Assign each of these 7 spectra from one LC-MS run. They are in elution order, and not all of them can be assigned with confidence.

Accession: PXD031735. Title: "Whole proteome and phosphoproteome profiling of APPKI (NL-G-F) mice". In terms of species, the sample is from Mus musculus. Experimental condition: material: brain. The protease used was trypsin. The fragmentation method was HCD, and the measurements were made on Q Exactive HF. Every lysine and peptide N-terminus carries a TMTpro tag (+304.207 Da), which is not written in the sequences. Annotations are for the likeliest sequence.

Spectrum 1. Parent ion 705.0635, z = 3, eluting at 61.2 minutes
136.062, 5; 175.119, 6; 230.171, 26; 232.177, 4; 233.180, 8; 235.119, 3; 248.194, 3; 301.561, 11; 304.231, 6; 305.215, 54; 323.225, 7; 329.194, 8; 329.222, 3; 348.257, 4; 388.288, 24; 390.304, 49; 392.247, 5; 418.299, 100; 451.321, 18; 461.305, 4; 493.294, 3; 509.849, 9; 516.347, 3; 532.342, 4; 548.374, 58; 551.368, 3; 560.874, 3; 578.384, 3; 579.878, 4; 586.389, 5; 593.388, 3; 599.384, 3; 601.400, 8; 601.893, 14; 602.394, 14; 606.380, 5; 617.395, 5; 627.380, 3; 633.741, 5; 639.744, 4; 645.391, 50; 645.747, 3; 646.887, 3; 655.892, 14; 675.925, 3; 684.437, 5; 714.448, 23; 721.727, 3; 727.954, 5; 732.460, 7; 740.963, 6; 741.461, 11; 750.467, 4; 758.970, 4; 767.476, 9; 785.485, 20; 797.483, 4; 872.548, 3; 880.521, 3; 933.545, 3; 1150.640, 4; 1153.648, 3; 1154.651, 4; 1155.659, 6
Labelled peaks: 451.321 (y1); 548.374 (y2); 418.299 (b1); 586.389 (b3); 509.849 (b4²⁺); 617.395 (y3-H3PO4); 714.448 (y4-H3PO4); 551.368 (b5-H3PO4²⁺); 601.893 (b6-H3PO4²⁺); 390.304 (a1); 601.400 (int(PAK)); 305.215 (whole tag); 602.394 (b6-H3PO4²⁺+i)
Leading candidate: IPAKT[Phospho]TPS[Phospho]PK isolated at M+1
Reliability: possible, 55%
Close rivals: IPAKTT[Phospho]PS[Phospho]PK isolated at M+1 [unlikely, 35%]; IPAKT[Phospho]T[Phospho]PSPK isolated at M+1 [unlikely, 5%]
These differ only in where the modification sits.
Protein: Microtubule-associated protein tau (Mapt, P10637)

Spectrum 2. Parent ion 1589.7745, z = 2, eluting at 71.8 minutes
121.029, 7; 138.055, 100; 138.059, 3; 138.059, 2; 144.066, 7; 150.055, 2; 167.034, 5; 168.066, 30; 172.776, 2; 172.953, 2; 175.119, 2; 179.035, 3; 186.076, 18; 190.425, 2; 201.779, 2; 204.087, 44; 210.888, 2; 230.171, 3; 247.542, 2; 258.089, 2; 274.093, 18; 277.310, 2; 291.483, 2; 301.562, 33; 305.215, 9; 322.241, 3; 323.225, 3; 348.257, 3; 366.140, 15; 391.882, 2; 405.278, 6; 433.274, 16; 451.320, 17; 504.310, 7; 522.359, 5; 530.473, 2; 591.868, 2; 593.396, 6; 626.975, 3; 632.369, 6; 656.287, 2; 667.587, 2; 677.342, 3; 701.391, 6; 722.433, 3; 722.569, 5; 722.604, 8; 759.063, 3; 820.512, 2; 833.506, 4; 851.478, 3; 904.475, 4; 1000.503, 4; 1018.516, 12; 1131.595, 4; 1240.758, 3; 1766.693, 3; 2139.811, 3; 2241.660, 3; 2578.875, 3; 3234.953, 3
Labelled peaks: 451.320 (y1); 522.359 (y2); 593.396 (y3); 722.433 (y4); 851.478 (y5); 433.274 (b1); 504.310 (b2); 632.369 (b3); 701.391 (b4-H3PO4); 1018.516 (b7-H3PO4); 1131.595 (b8-H3PO4); 405.278 (a1); 305.215 (whole tag)
Leading candidate: QAQS[Phospho]STEIPLQAESGQGTEEEAAK isolated at M+1
Reliability: possible, 45%
Close rivals: QAQS[Phospho]STEIPLQ[Deamidated]AESGQGTEEEAAK [unlikely, 10%]; QAQS[Phospho]STEIPLQAESGQ[Deamidated]GTEEEAAK [unlikely, 10%]; QAQSS[Phospho]TEIPLQAESGQGTEEEAAK isolated at M+1 [unlikely, 5%]; another sequence or form [unlikely, 30%]

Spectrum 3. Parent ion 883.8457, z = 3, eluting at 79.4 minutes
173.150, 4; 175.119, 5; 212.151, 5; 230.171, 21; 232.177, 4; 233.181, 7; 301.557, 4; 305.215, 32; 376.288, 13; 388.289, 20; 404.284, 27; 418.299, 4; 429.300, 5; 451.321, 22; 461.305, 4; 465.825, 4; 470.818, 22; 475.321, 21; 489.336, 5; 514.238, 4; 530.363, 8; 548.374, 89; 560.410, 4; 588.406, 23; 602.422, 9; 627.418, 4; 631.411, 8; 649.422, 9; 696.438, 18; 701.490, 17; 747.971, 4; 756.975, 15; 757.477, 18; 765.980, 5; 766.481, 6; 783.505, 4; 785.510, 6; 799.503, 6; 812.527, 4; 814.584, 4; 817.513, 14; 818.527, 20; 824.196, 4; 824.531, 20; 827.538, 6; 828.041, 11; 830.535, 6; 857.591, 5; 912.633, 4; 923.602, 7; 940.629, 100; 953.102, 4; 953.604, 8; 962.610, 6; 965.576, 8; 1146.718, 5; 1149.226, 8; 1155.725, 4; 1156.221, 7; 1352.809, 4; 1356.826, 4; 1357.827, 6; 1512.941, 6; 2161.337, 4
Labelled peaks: 451.321 (y1); 548.374 (y2); 649.422 (y3); 817.513 (y5); 404.284 (b1); 475.321 (b2); 588.406 (b3); 701.490 (b4); 857.591 (b5); 429.300 (b5²⁺); 530.363 (y2-H2O); 631.411 (y3-H2O); 799.503 (y5-H2O); 1512.941 (y9-H3PO4); 756.975 (y9-H3PO4²⁺); 940.629 (b6-H3PO4); 470.818 (b6-H3PO4²⁺); 376.288 (a1); 560.410 (a3); 627.418 (int(PPK)); 305.215 (whole tag); 757.477 (y9-H3PO4²⁺+i)
Leading candidate: VAIIRT[Phospho]PPKS[Phospho]PATPK isolated at M+1
Reliability: probable, 90%
Close rivals: VAIIRT[Phospho]PPKSPAT[Phospho]PK isolated at M+1 [unlikely, 5%]
These differ only in where the modification sits.
Formula: C96[13C]21H203N23[15N]6O34P2 | Theoretical neutral mass: 2647.5049 Da | Cleavages seen: 9 of 14 | Protein: Microtubule-associated protein 2 (Map2, P20357) | Order taken from the database: T6-S10, P11-A12

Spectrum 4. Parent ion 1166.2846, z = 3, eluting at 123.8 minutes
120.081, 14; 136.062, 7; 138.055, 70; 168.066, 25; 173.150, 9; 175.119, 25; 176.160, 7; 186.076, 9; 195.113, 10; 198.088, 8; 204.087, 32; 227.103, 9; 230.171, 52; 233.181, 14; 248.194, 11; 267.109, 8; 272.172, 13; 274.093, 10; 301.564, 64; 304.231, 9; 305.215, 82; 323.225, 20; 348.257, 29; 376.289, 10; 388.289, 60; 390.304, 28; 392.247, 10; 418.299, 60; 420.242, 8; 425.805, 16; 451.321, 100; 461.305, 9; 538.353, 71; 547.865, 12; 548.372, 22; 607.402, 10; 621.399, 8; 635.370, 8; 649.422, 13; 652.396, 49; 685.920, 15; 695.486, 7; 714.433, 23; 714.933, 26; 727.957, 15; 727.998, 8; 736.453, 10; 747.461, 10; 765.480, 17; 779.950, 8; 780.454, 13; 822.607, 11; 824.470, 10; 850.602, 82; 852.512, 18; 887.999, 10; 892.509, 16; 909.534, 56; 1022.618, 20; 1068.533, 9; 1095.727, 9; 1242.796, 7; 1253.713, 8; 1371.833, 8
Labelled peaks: 451.321 (y1); 538.353 (y2); 652.396 (y3); 765.480 (y4); 852.512 (y5); 909.534 (y6); 1022.618 (y7); 418.299 (b1); 850.602 (b2); 425.805 (b2²⁺); 547.865 (b4²⁺); 621.399 (b5²⁺); 685.920 (b6²⁺); 714.433 (b7²⁺); 779.950 (b8²⁺); 635.370 (y3-NH3); 892.509 (y6-NH3); 390.304 (a1); 822.607 (a2); 120.081 (immonium F); 305.215 (whole tag); 548.372 (b4²⁺+i); 714.933 (b7²⁺+i); 780.454 (b8²⁺+i)
Leading candidate: LKPFFEGMSQSSSQT[Phospho]EIGSLNSK isolated at M+2
Reliability: unlikely, 20%
Close rivals: LKPFFEGMS[Phospho]QSSSQTEIGSLNSK isolated at M+2 [unlikely, 20%]; LKPFFEGMSQSS[Phospho]SQTEIGSLNSK isolated at M+2 [unlikely, 20%]; LKPFFEGMSQSSS[Phospho]QTEIGSLNSK isolated at M+2 [unlikely, 20%]; another sequence or form [unlikely, 20%]
These differ only in where the modification sits.

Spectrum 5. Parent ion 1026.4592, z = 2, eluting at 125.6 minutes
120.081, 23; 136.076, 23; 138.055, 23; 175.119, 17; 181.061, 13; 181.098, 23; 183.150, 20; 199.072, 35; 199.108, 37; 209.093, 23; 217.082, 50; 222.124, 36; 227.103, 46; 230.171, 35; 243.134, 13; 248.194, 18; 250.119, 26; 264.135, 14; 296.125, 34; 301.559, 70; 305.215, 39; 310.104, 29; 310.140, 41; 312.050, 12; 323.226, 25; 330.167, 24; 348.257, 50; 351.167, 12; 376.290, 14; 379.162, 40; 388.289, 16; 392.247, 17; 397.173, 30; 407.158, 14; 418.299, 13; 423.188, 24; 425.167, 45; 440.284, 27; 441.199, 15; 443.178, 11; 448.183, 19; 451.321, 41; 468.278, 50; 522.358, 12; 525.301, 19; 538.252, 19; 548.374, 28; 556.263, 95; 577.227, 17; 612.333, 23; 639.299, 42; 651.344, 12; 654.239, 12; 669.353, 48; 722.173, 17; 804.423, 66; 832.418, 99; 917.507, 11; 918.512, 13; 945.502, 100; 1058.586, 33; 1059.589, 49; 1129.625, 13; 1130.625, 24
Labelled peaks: 654.239 (y5); 468.278 (b1); 525.301 (b2); 612.333 (b3); 669.353 (b4); 832.418 (b5); 945.502 (b6); 1058.586 (b7); 1129.625 (b8); 243.134 (y2-H2O); 330.167 (y3-H3PO4); 556.263 (y5-H3PO4); 651.344 (b4-H2O); 440.284 (a1); 804.423 (a5); 917.507 (a6); 136.076 (immonium Y); 305.215 (whole tag); 918.512 (a6+i); 1059.589 (b7+i); 1130.625 (b8+i)
Leading candidate: YGSGYLLAST[Phospho]PES[Phospho]EL isolated at M+1
Reliability: likely, 75%
Close rivals: YGSGYLLAS[Phospho]TPES[Phospho]EL isolated at M+1 [unlikely, 20%]
These differ only in where the modification sits.
Protein: Sodium-dependent neutral amino acid transporter SLC6A17 (Slc6a17, Q8BJI1)

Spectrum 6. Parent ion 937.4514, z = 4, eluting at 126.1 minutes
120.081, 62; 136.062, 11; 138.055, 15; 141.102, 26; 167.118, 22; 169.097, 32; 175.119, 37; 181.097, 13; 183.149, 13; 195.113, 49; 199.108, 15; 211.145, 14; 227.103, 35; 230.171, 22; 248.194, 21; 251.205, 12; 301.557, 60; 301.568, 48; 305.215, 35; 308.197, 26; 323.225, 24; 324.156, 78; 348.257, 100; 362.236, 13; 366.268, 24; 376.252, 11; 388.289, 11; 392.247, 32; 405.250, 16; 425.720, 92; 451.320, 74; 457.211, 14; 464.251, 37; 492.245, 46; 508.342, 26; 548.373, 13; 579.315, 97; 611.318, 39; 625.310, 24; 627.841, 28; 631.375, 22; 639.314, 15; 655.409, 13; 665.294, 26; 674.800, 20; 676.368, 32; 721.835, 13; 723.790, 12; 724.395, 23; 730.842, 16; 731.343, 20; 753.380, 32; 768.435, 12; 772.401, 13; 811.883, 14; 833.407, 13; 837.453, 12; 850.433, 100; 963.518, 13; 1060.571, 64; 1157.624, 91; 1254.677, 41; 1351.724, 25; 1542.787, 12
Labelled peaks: 175.119 (y1); 753.380 (y6); 850.433 (y7); 425.720 (y7²⁺); 963.518 (y8); 1060.571 (y9); 1157.624 (y10); 579.315 (y10²⁺); 1254.677 (y11); 627.841 (y11²⁺); 1351.724 (y12); 676.368 (y12²⁺); 362.236 (b1); 833.407 (y7-NH3); 631.375 (b4-H3PO4); 768.435 (b5-H3PO4); 730.842 (b11-H3PO4²⁺); 308.197 (int(PPL)); 324.156 (int(PPE)); 405.250 (int(PPPL)); 492.245 (int(PPEPA)); 639.314 (int(PPEPAF)); 120.081 (immonium F); 305.215 (whole tag); 731.343 (b11-H3PO4²⁺+i)
Leading candidate: GSS[Phospho]IHS[Phospho]GPEELPTPPEPAFPPPPLPPWASHR isolated at M+1
Reliability: possible, 50%
Close rivals: GS[Phospho]SIHS[Phospho]GPEELPTPPEPAFPPPPLPPWASHR isolated at M+1 [unlikely, 35%]; another sequence or form [unlikely, 15%]
These differ only in where the modification sits.
Protein: Rab11 family-interacting protein 5 (Rab11fip5, Q6ZQ33)

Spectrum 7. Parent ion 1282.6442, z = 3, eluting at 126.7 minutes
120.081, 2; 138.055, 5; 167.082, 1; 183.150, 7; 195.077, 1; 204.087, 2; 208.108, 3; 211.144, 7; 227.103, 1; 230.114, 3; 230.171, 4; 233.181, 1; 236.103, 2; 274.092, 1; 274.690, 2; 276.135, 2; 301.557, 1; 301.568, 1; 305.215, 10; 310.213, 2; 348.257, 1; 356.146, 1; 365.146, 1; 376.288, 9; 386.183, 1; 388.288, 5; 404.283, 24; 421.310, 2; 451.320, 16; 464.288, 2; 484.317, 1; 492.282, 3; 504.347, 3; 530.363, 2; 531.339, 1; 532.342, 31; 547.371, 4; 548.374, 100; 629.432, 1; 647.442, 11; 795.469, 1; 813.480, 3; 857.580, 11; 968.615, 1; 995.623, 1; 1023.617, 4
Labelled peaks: 451.320 (y1); 548.374 (y2); 274.690 (y2²⁺); 647.442 (y3); 857.580 (y5); 404.283 (b1); 532.342 (b2); 813.480 (b5); 1023.617 (b7); 530.363 (y2-H2O); 629.432 (y3-H2O); 968.615 (y6-NH3); 795.469 (b5-H2O); 376.288 (a1); 504.347 (a2); 995.623 (a7); 183.150 (int(PL-CO)); 211.144 (int(PL)); 227.103 (int(PE)); 230.114 (int(TQ)); 276.135 (int(QF)); 310.213 (int(PIV)); 356.146 (int(PEE)); 492.282 (int(PPSPL)); 120.081 (immonium F); 305.215 (whole tag)
Leading candidate: VQPPSPLPS[Phospho]SIDSNSS[Phospho]PEEATQFQPIVPK isolated at M+1
Reliability: unlikely, 15%
Close rivals: VQPPSPLPSS[Phospho]IDSNSS[Phospho]PEEATQFQPIVPK isolated at M+1 [unlikely, 15%]; VQPPSPLPSSIDSNSS[Phospho]PEEAT[Phospho]QFQPIVPK isolated at M+1 [unlikely, 10%]; VQPPSPLPSSIDS[Phospho]NSS[Phospho]PEEATQFQPIVPK isolated at M+1 [unlikely, 10%]; another sequence or form [possible, 50%]
These differ only in where the modification sits.